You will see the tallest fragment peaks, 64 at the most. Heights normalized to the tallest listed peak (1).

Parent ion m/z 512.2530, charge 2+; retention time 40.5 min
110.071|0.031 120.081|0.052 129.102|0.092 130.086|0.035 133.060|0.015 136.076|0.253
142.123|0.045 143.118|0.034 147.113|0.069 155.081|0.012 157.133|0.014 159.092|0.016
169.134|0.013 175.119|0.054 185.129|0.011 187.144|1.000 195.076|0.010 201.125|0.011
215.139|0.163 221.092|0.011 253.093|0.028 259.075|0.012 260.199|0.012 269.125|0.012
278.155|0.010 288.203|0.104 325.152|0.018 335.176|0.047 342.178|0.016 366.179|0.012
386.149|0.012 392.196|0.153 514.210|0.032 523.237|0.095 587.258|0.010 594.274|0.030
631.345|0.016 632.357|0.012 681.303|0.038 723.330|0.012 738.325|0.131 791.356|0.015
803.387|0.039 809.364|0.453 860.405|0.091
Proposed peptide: TIAGSAMGGMK
Probability: 0.99
Mods: none; Theoretical neutral mass: 1022.4889 Da; Mass error: +2.5 ppm; Observed mass: 1022.491 Da; Residues the ladder does not order: T1-I2
Interpreted peaks: 147.113 [y1+], 278.155 [y2+], 335.176 [y3+], 392.196 [y4+], 523.237 [y5+], 594.274 [y6+], 681.303 [y7+], 738.325 [y8+], 809.364 [y9+], 215.139 [b2+], 129.102 [y1-H2O+], 130.086 [y1-NH3+], 791.356 [y9-H2O+], 187.144 [a2+], 157.133 [internal-IA-CO], 185.129 [internal-IA]

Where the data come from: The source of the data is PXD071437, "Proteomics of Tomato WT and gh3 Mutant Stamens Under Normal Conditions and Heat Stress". The sample derives from Solanum lycopersicum. Proteomes of tomato Micro-Tom wild type and gh3 mutant stamens are compared. Stamens from 10 mm buds were sampled under normal conditions and after 5 days of heat stress. The design tests genotype and heat effects. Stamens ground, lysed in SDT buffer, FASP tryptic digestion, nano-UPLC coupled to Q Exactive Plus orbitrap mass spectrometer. Sample conditions: strain: Micro-Tom; material: stamens from 10 mm floral buds. Digested with trypsin.